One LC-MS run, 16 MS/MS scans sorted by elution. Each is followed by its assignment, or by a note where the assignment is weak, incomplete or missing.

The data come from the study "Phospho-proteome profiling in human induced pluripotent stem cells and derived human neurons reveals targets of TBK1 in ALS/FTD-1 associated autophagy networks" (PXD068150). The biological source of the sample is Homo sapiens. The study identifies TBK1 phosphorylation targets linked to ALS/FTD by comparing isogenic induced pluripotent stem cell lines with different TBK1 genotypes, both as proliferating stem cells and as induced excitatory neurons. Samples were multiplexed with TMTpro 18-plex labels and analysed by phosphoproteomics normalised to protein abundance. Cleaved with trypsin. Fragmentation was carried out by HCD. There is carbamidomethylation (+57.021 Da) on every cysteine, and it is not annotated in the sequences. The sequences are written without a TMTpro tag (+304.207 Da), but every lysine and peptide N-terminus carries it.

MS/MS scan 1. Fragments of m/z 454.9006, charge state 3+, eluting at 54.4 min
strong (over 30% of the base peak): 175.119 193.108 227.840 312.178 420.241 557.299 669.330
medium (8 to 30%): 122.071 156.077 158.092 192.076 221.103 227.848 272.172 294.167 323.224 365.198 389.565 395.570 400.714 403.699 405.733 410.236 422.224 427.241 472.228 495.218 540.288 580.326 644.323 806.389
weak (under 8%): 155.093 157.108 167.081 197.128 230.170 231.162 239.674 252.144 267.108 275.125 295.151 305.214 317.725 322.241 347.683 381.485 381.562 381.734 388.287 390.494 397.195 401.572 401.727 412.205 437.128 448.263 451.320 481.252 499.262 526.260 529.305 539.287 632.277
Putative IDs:
1. N[Deamidated]HHELDHR (99%)
Bonds covered: 6 of 7
From protein: Transducin-like enhancer protein 3 (TLE3, Q04726)
Taxon: Homo sapiens
Precursor neutral mass: 1361.680 Da
Order taken from the database: L5-D6
What each peak is: 175.119 y1, 312.178 y2, 540.288 y4, 669.330 y5, 806.389 y6, 403.699 y6++, 472.228 y7++, 420.241 b1, 557.299 b2, 347.683 b3++, 412.205 b4++, 526.260 b6++, 157.108 y1-H2O, 158.092 y1-NH3, 294.167 y2-H2O, 295.151 y2-NH3, 539.287 b2-H2O, 529.305 a2, 267.108 HE internal, 275.125 HH internal, 495.218 HELD internal, 305.214 cleaved tag

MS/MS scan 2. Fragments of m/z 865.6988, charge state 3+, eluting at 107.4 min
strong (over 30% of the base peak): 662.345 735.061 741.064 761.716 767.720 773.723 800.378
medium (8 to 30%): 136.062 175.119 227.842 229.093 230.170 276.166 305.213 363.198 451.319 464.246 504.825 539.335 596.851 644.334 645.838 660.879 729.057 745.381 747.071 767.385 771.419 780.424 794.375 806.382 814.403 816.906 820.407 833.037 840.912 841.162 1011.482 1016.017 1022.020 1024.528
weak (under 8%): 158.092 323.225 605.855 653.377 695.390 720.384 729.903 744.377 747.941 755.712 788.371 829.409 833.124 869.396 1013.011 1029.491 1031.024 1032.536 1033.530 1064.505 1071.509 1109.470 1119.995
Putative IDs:
1. KRDS[Phospho]DAGS[Phospho]S[Phospho]T[Phospho]PTTSTR (98%)
Bonds covered: 7 of 15
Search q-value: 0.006
From protein: SWI/SNF-related matrix-associated actin-dependent regulator of chromatin subfamily A member 4 (SMARCA4, P51532)
Taxon: Homo sapiens
Precursor neutral mass: 2594.075 Da
Order taken from the database: K1-D3, S4-D5, A6-T10, P11-T12
What each peak is: 175.119 y1, 276.166 y2, 363.198 y3, 464.246 y4, 662.345 y6, 504.825 b3++, 645.838 b5++, 158.092 y1-NH3, 644.334 y6-H2O, 745.381 y7-H3PO4, 539.335 b4-H3PO4++, 596.851 b5-H3PO4++, 660.879 b7-H3PO4++, 744.377 b8-H3PO4++, 833.037 p-H3PO4+++, 305.213 cleaved tag

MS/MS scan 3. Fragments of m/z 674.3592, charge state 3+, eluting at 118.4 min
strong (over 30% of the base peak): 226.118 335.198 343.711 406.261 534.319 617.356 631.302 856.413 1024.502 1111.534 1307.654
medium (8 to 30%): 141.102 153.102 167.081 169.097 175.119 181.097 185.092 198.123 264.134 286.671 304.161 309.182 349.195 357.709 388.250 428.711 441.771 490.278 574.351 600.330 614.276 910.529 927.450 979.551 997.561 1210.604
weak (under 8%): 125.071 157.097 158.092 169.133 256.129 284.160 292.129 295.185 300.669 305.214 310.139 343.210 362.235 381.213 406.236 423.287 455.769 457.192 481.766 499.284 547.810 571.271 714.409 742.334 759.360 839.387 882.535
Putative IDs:
1. TQT[Dehydrated]PPVSPAPQPTEER (90%)
Bonds covered: 13 of 15
From protein: Src substrate cortactin (CTTN, Q14247)
Taxon: Homo sapiens
Precursor neutral mass: 2020.056 Da
Order taken from the database: P12-E14
What each peak is: 175.119 y1, 304.161 y2, 631.302 y5, 759.360 y6, 856.413 y7, 428.711 y7++, 927.450 y8, 1024.502 y9, 1111.534 y10, 1210.604 y11, 1307.654 y12, 406.261 b1, 534.319 b2, 617.356 b3, 714.409 b4, 910.529 b6, 997.561 b7, 158.092 y1-NH3, 614.276 y5-NH3, 742.334 y6-NH3, 839.387 y7-NH3, 600.330 b3-NH3, 979.551 b7-H2O, 882.535 a6, 141.102 PA-CO internal, 153.102 T[Dehydrated]P-CO internal, 157.097 SP-CO internal, 167.081 SP-H2O internal, 169.097 PA internal, 181.097 T[Dehydrated]P internal, 185.092 SP internal, 198.123 PQ-CO internal, 226.118 PQ internal, 256.129 SPA internal, 284.160 PVS internal, 381.213 PPVS internal, 457.192 PTEE internal, 305.214 cleaved tag

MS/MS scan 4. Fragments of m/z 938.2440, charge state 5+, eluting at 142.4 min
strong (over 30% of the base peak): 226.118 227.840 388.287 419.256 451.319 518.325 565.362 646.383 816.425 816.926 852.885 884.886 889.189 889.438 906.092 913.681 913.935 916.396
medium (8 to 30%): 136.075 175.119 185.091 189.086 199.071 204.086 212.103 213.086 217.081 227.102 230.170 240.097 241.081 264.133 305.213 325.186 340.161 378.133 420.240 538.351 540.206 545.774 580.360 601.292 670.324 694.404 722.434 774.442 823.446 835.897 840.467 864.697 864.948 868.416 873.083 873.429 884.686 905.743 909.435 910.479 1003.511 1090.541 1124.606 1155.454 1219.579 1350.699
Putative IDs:
1. NVQQDNSEAGTQPQVQTDAQQTSQS[Phospho]PPSPELTSEENK with an M+1 precursor (45%)
2. NVQQDNSEAGTQPQVQTDAQQTS[Phospho]QSPPSPELTSEENK with an M+1 precursor (15%)
3. NVQQDNSEAGT[Phospho]QPQVQTDAQQTSQSPPSPELTSEENK with an M+1 precursor (10%)
4. NVQQDNSEAGTQPQVQTDAQQTSQSPPS[Phospho]PELTSEENK with an M+1 precursor (10%)
Too few site-determining ions to place the modification firmly.
Precursor neutral mass: 4686.184 Da (M+1 peak)
What each peak is, assuming the first: 451.319 y1, 565.362 y2, 694.404 y3, 823.446 y4, 910.479 y5, 1124.606 y7, 1350.699 y9, 816.425 y12++, 419.256 b1, 518.325 b2, 646.383 b3, 774.442 b4, 1003.511 b6, 1090.541 b7, 1219.579 b8, 325.186 PQV internal, 305.213 cleaved tag, 816.926 y12++ iso1

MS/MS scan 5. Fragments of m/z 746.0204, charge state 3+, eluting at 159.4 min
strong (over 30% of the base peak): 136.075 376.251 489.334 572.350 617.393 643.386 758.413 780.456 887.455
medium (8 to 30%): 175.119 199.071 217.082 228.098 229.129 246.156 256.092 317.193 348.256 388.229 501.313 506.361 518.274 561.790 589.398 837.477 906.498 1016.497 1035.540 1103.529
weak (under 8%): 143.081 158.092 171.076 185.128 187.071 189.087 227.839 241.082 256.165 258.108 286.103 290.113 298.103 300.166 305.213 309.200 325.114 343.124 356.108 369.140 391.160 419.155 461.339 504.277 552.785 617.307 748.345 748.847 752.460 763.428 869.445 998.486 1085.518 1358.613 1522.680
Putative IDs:
1. ALQYGS[Phospho]ESEEDAALAAAR (99%)
Bonds covered: 16 of 17
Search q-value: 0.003
From protein: Protein polybromo-1 (PBRM1, Q86U86)
Taxon: Homo sapiens
Precursor neutral mass: 2235.039 Da
Specificity: one end was not made by the enzyme
Order taken from the database: S6-E7
What each peak is: 175.119 y1, 246.156 y2, 317.193 y3, 388.229 y4, 501.313 y5, 572.350 y6, 643.386 y7, 758.413 y8, 887.455 y9, 1016.497 y10, 1103.529 y11, 376.251 b1, 489.334 b2, 617.393 b3, 780.456 b4, 837.477 b5, 158.092 y1-NH3, 229.129 y2-NH3, 300.166 y3-NH3, 869.445 y9-H2O, 998.486 y10-H2O, 1085.518 y11-H2O, 1358.613 y14-H3PO4, 763.428 b4-NH3, 906.498 b6-H3PO4, 1035.540 b7-H3PO4, 348.256 a1, 461.339 a2, 589.398 a3, 752.460 a4, 143.081 AA internal, 185.128 AL internal, 187.071 DA internal, 189.087 ES-CO internal, 199.071 ES-H2O internal, 217.082 ES internal, 256.165 AAL internal, 258.108 DAA internal, 136.075 Imm-Y, 305.213 cleaved tag

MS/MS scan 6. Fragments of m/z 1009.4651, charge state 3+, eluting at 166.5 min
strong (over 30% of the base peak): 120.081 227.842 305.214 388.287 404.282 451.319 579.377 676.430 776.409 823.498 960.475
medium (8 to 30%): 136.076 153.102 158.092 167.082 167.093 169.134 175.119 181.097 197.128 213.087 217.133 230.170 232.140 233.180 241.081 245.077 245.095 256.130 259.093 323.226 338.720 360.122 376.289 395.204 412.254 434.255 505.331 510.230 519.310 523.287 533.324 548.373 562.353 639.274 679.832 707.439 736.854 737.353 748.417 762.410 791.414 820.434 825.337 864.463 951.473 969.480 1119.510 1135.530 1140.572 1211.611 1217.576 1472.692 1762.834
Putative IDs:
1. VTTEEFEAPM[Oxidation]PSAVS[Phospho]GDDSQLTASR with an M+1 precursor (85%)
2. VTTEEFEAPM[Oxidation]PS[Phospho]AVSGDDSQLTASR with an M+1 precursor (5%)
Too few site-determining ions to place the modification firmly.
Bonds covered: 7 of 24
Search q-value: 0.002
From protein: Biorientation of chromosomes in cell division protein 1-like 1 (BOD1L1, Q8NFC6)
Taxon: Homo sapiens
Precursor neutral mass: 3025.373 Da (M+1 peak)
Order taken from the database: T3-E5, F6-E7, P9-D18, S19-S24
What each peak is, assuming the first: 175.119 y1, 762.410 y7, 404.282 b1, 505.331 b2, 864.463 b5, 1140.572 b7, 1211.611 b8, 158.092 y1-NH3, 1217.576 y12-H3PO4, 1472.692 y15-H3PO4, 736.854 y15-H3PO4++, 376.289 a1, 256.130 PSA internal, 120.081 Imm-F, 305.214 cleaved tag, 737.353 y15-H3PO4++ iso1

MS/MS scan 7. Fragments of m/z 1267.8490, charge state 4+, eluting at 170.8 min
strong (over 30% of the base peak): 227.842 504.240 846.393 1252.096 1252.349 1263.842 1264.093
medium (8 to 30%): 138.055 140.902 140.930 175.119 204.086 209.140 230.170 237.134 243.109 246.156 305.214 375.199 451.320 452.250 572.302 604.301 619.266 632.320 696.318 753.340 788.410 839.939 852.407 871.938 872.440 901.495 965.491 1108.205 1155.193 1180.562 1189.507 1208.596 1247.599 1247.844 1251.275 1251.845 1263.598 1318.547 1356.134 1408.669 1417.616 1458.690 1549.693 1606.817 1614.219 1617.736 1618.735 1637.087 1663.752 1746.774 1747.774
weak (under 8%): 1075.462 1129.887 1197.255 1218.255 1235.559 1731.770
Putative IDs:
1. M[Oxidation]EN[Deamidated]GVLGNALEGVHVEEEEGEKTEDESLVENNDNIDEEAR with an M+1 precursor (90%)
Bonds covered: 19 of 39
From protein: Nuclear autoantigenic sperm protein (NASP, P49321)
Taxon: Homo sapiens
Precursor neutral mass: 5067.367 Da (M+1 peak)
Order taken from the database: E2-N3, G7-V13, V15-D25, S27-L28, N32-D33, N34-I35
What each peak is: 175.119 y1, 246.156 y2, 375.199 y3, 504.240 y4, 619.266 y5, 846.393 y7, 1075.462 y9, 1189.507 y10, 1318.547 y11, 1417.616 y12, 1617.736 y14, 1746.774 y15, 1731.770 y27++, 452.250 b1, 696.318 b3, 753.340 b4, 852.407 b5, 965.491 b6, 871.938 b14++, 632.320 b3-CH4SO, 788.410 b5-CH4SO, 901.495 b6-CH4SO, 243.109 GNA internal, 305.214 cleaved tag, 872.440 b14++ iso1, 1618.735 y14 iso1, 1747.774 y15 iso1

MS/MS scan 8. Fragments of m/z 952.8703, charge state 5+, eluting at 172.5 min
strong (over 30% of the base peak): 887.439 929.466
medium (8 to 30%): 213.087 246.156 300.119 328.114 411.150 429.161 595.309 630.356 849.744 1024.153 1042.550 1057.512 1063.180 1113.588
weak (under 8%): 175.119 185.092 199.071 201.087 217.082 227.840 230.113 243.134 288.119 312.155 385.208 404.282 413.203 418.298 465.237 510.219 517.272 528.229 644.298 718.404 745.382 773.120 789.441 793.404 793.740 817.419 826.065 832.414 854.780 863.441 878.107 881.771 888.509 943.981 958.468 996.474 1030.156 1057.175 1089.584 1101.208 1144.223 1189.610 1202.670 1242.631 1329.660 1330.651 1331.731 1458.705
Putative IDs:
1. TEAGAETRS[Phospho]PGKAEAESDALPDDTVIESEALPSDIAAEAR with an M+2 precursor (85%)
2. TEAGAET[Phospho]RSPGKAEAESDALPDDTVIESEALPSDIAAEAR with an M+2 precursor (10%)
Too few site-determining ions to place the modification firmly.
Bonds covered: 20 of 39
From protein: ATP-dependent RNA helicase DDX24 (DDX24, Q9GZR7)
Taxon: Homo sapiens
Precursor neutral mass: 4759.315 Da (M+2 peak)
Order taken from the database: T1-E6, T7-S9, P10-D18, P21-D23, A36-E38
What each peak is, assuming the first: 175.119 y1, 246.156 y2, 517.272 y5, 630.356 y6, 745.382 y7, 832.414 y8, 929.466 y9, 465.237 y9++, 1042.550 y10, 1113.588 y11, 1242.631 y12, 1329.660 y13, 1458.705 y14, 863.441 b6, 644.298 b9++, 826.065 b18+++, 849.744 b19+++, 1330.651 b20++, 887.439 b20+++, 996.474 b23+++, 1030.156 b24+++, 1063.180 b25+++, 1189.610 b9-H3PO4, 595.309 b9-H3PO4++, 185.092 PS internal, 199.071 ES-H2O internal, 201.087 EA internal, 213.087 PD internal, 217.082 ES internal, 243.134 IE internal, 288.119 AES internal, 300.119 PSD internal, 328.114 PDD internal, 385.208 IAAE internal, 413.203 LPSD internal, 429.161 PDDT internal, 528.229 PDDTV internal

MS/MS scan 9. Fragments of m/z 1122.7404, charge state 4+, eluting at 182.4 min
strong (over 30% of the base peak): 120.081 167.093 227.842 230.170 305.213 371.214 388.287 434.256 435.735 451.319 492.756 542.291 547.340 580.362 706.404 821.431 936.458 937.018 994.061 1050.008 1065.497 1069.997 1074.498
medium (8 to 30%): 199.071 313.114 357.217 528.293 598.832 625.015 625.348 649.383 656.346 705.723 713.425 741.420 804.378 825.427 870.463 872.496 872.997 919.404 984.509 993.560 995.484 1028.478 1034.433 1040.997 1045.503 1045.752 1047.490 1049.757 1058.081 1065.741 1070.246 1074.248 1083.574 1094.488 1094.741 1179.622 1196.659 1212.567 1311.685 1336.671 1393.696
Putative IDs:
1. EEIM[Oxidation]SEEETESLSDEEEEEESCSLEEEVDREK (10%)
2. TYRMRSEPDDS[Phospho]DPFSFDGPEIMGCTGCQIDWK with an M+2 precursor (10%)
3. TYRMRS[Phospho]EPDDSDPFSFDGPEIMGCTGCQIDWK with an M+2 precursor (5%)
Precursor neutral mass: 4486.932 Da
What each peak is, assuming the first: 451.319 y1, 580.362 y2, 434.256 b1, 305.213 cleaved tag

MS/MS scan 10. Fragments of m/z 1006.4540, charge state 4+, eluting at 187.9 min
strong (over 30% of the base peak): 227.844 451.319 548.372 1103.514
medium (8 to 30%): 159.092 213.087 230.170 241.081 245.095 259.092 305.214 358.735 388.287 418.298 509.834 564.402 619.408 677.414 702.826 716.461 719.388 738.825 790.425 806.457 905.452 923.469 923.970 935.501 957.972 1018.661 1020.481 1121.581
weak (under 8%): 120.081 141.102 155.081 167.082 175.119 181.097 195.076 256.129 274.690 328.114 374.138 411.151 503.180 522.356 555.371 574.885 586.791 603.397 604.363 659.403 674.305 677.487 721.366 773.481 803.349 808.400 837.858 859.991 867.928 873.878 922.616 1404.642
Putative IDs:
1. LADDADDT[Phospho]PM[Oxidation]EESALQNTNNAN[Deamidated]GIWEEEPK (50%)
2. LADDADDT[Phospho]PM[Oxidation]EESALQNTNN[Deamidated]ANGIWEEEPK (10%)
3. LADDADDT[Phospho]PM[Oxidation]EESALQNTN[Deamidated]NANGIWEEEPK (10%)
4. LADDADDT[Phospho]PM[Oxidation]EESALQN[Deamidated]TNNANGIWEEEPK (10%)
From protein: DNA-directed RNA polymerase I subunit RPA43 (POLR1F, Q3B726)
Taxon: Homo sapiens
Precursor neutral mass: 4021.787 Da
What each peak is, assuming the first: 451.319 y1, 548.372 y2, 274.690 y2++, 677.414 y3, 806.457 y4, 935.501 y5, 1121.581 y6, 418.298 b1, 604.363 b3, 719.388 b4, 790.425 b5, 905.452 b6, 1020.481 b7, 659.403 y3-H2O, 1103.514 b8-H3PO4, 241.081 EE-H2O internal, 245.095 PM[Oxidation] internal, 259.092 EE internal, 374.138 PM[Oxidation]E internal, 503.180 PM[Oxidation]EE internal, 159.092 Imm-W, 305.214 cleaved tag

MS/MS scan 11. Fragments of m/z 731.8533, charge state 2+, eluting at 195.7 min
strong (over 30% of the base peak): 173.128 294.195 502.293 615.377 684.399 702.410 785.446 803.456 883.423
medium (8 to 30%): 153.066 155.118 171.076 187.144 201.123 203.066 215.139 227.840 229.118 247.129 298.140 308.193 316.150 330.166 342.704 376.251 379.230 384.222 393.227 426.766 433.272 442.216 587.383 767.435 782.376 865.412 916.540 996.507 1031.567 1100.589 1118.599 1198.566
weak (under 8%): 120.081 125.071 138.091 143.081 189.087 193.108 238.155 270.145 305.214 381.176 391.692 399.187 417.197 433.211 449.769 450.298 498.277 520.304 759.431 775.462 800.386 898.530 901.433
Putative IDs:
1. AGS[Phospho]ISTLDSLD (99%)
Bonds covered: 5 of 10
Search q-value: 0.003
From protein: RAB11-binding protein RELCH (RELCH, Q9P260)
Taxon: Homo sapiens
Precursor neutral mass: 1461.692 Da
Specificity: one end was not made by the enzyme
Order taken from the database: S3-S5, L7-S9, L10-D11
What each peak is: 247.129 y2, 376.251 b1, 433.272 b2, 800.386 b5, 901.433 b6, 229.118 y2-H2O, 316.150 y3-H2O, 502.293 b3-H3PO4, 615.377 b4-H3PO4, 702.410 b5-H3PO4, 782.376 b5-H2O, 803.456 b6-H3PO4, 883.423 b6-H2O, 916.540 b7-H3PO4, 996.507 b7-H2O, 1031.567 b8-H3PO4, 1118.599 b9-H3PO4, 1198.566 b9-H2O, 171.076 ST-H2O internal, 173.128 IS-CO internal, 187.144 TL-CO internal, 189.087 ST internal, 201.123 IS internal, 203.066 DS internal, 215.139 TL internal, 330.166 TLD internal, 417.197 STLD internal, 305.214 cleaved tag

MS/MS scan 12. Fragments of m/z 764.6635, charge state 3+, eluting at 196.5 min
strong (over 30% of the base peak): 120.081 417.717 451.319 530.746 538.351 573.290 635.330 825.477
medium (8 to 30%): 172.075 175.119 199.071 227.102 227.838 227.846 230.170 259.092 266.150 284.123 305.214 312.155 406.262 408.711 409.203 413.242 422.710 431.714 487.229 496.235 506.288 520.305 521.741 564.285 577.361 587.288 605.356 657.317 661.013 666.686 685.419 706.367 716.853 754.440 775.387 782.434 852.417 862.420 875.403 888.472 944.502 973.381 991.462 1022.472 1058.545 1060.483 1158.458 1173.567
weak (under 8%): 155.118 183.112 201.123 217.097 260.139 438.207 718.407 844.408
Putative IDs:
1. TNDAS[Phospho]SES[Phospho]IAS[Phospho]FSK (70%)
2. TNDASS[Phospho]ES[Phospho]IAS[Phospho]FSK (30%)
Too few site-determining ions to place the modification firmly.
From protein: STE20-related kinase adapter protein alpha (STRADA, Q7RTN6)
Taxon: Homo sapiens
Precursor neutral mass: 2290.969 Da
What each peak is, assuming the first: 451.319 y1, 538.351 y2, 685.419 y3, 852.417 y4, 406.262 b1, 520.305 b2, 635.330 b3, 706.367 b4, 754.440 y4-H3PO4, 825.477 y5-H3PO4, 413.242 y5-H3PO4++, 775.387 b5-H3PO4, 862.420 b6-H3PO4, 991.462 b7-H3PO4, 1158.458 b8-H3PO4, 120.081 Imm-F, 305.214 cleaved tag

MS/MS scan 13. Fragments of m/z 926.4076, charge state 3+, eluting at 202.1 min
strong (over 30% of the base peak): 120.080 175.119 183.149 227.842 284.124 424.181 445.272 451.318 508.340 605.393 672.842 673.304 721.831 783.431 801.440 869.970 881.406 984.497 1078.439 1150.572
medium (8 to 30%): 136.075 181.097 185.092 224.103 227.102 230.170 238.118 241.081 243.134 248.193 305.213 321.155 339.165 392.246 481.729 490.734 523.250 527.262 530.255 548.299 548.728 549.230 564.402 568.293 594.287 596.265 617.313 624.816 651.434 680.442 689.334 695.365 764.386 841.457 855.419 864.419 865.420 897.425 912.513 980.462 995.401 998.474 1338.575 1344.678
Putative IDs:
1. AS[Phospho]PTGTPGTT[Phospho]PPPS[Phospho]PGGGVGGAAWR (55%)
2. AS[Phospho]PTGT[Phospho]PGTTPPPS[Phospho]PGGGVGGAAWR (15%)
3. AS[Phospho]PTGTPGT[Phospho]TPPPS[Phospho]PGGGVGGAAWR (15%)
Too few site-determining ions to place the modification firmly.
From protein: Serine/threonine-protein kinase BRSK1 (BRSK1, Q8TDC3)
Taxon: Homo sapiens
Precursor neutral mass: 2776.201 Da
What each peak is, assuming the first: 175.119 y1, 617.313 y6, 984.497 y11, 673.304 y14++, 721.831 y15++, 527.262 y12-H3PO4++, 1150.572 y13-H3PO4, 1344.678 y15-H3PO4, 672.842 y15-H3PO4++, 445.272 b2-H3PO4, 801.440 b6-H3PO4, 881.406 b6-H2O, 305.213 cleaved tag

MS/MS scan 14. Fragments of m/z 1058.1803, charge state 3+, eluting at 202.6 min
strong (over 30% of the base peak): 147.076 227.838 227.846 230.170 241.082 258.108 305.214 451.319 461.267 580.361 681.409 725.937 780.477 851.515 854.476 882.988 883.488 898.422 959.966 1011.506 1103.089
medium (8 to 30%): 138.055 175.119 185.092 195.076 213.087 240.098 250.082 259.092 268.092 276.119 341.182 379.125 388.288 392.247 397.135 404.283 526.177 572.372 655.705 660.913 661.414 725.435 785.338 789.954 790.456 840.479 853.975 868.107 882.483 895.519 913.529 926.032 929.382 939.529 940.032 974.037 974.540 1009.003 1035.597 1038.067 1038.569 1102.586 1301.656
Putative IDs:
1. SS[Phospho]PELLPSGVTDENEVT[Phospho]TAVTEK with an M+1 precursor (50%)
2. SS[Phospho]PELLPSGVTDENEVTT[Phospho]AVTEK with an M+1 precursor (30%)
3. SS[Phospho]PELLPS[Phospho]GVTDENEVTTAVTEK with an M+1 precursor (15%)
Too few site-determining ions to place the modification firmly.
From protein: Epidermal growth factor receptor substrate 15 (EPS15, P42566)
Taxon: Homo sapiens
Precursor neutral mass: 3171.519 Da (M+1 peak)
What each peak is, assuming the first: 451.319 y1, 580.361 y2, 681.409 y3, 780.477 y4, 851.515 y5, 392.247 b1, 785.338 b4, 898.422 b5, 1011.506 b6, 1035.597 y7-H3PO4, 461.267 b2-H3PO4, 913.529 b6-H3PO4, 341.182 PSGV internal, 305.214 cleaved tag

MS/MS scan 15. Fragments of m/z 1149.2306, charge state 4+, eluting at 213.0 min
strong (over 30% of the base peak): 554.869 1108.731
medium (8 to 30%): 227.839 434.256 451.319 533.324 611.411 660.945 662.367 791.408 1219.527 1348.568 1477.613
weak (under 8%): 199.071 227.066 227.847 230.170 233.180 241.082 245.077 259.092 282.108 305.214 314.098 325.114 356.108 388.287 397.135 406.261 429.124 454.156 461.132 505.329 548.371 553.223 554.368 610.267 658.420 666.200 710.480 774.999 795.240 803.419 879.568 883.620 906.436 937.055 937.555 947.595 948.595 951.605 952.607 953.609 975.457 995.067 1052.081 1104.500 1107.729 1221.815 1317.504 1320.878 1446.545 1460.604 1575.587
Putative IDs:
1. EVEEDS[Phospho]EDEEMS[Phospho]EDEEDDS[Phospho]SGEEVVIPQKK (40%)
2. EVEEDS[Phospho]EDEEMS[Phospho]EDEEDDSS[Phospho]GEEVVIPQKK (35%)
3. EVEEDS[Phospho]EDEEMSEDEEDDS[Phospho]S[Phospho]GEEVVIPQKK (25%)
Too few site-determining ions to place the modification firmly.
From protein: Nucleolin (NCL, P19338)
Taxon: Homo sapiens
Precursor neutral mass: 4592.893 Da
What each peak is, assuming the first: 451.319 y1, 883.620 y2, 1108.731 y4, 554.869 y4++, 1221.815 y5, 611.411 y5++, 1320.878 y6, 660.945 y6++, 710.480 y7++, 774.999 y8++, 434.256 b1, 533.324 b2, 662.367 b3, 791.408 b4, 906.436 b5, 1317.504 b8, 1446.545 b9, 1575.587 b10, 975.457 b6-H3PO4, 1104.500 b7-H3PO4, 1219.527 b8-H3PO4, 1348.568 b9-H3PO4, 1477.613 b10-H3PO4, 406.261 a1, 505.329 a2, 227.066 ED-H2O internal, 241.082 EE-H2O internal, 245.077 ED internal, 259.092 EE internal, 658.420 PQK internal, 305.214 cleaved tag

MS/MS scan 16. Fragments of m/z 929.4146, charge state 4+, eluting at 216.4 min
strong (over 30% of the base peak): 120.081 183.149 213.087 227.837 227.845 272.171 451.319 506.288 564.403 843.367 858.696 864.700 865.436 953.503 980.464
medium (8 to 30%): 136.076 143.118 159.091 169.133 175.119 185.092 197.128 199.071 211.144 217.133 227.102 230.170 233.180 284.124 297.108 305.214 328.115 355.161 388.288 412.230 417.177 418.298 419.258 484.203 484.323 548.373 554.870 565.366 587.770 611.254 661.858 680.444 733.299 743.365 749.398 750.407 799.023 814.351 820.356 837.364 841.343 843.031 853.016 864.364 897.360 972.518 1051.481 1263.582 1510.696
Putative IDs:
1. SNPFDDPDAAELNPFGDPDSEEPITETAS[Phospho]PR (85%)
Bonds covered: 10 of 30
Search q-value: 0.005
From protein: EH domain-binding protein 1 (EHBP1, Q8NDI1)
Taxon: Homo sapiens
Precursor neutral mass: 3713.629 Da
Specificity: one end was not made by the enzyme
Order taken from the database: S1-N2, P3-F4, P7-A9, A10-E22, P23-I24, T25-E26, T27-S29
What each peak is: 175.119 y1, 272.171 y2, 611.254 y5, 841.343 y7, 1051.481 y9, 506.288 b2, 750.407 b4, 865.436 b5, 980.464 b6, 1263.582 b9, 412.230 y4-H3PO4, 743.365 y7-H3PO4, 953.503 y9-H3PO4, 1510.696 y14-H3PO4, 284.124 PDA internal, 328.115 DDP internal, 355.161 PDAA internal, 417.177 PFGD internal, 484.203 PDAAE internal, 120.081 Imm-F, 305.214 cleaved tag